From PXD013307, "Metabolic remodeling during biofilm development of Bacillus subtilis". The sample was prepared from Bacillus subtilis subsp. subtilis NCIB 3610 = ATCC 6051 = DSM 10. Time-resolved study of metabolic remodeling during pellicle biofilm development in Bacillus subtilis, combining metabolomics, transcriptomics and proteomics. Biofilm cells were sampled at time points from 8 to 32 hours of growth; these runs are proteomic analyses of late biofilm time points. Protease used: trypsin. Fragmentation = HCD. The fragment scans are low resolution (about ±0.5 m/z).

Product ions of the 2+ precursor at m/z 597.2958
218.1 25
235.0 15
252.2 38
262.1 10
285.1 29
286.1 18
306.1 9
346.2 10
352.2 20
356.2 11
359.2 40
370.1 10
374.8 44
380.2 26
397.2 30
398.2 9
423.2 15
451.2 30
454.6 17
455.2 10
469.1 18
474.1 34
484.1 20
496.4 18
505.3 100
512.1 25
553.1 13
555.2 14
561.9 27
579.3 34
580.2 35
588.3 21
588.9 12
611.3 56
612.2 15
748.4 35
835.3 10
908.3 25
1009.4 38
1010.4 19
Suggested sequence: AITC(cam)HHDALR
Posterior probability: 99%
Molecular formula: C49H80N18O15S
Theoretical neutral mass: 1192.5771 Da
Precursor error: -0.1 ppm
Matched intensity: 53%
Cleavages seen: 7 of 9
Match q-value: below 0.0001
Source protein: Plipastatin synthase subunit D (ppsD, P94459)
Neutral mass: 1192.577 Da
Peak identities: {"286.1": "b3", "306.1": "y5²⁺", "359.2": "y3", "374.8": "y6²⁺", "454.6": "y7²⁺", "474.1": "y4", "505.3": "y8²⁺", "555.2": "a5", "561.9": "y9²⁺", "588.3": "p-H2O²⁺", "611.3": "y5", "612.2": "y5 M+1", "748.4": "y6", "835.3": "b7", "908.3": "y7", "1009.4": "y8", "1010.4": "y8 M+1"}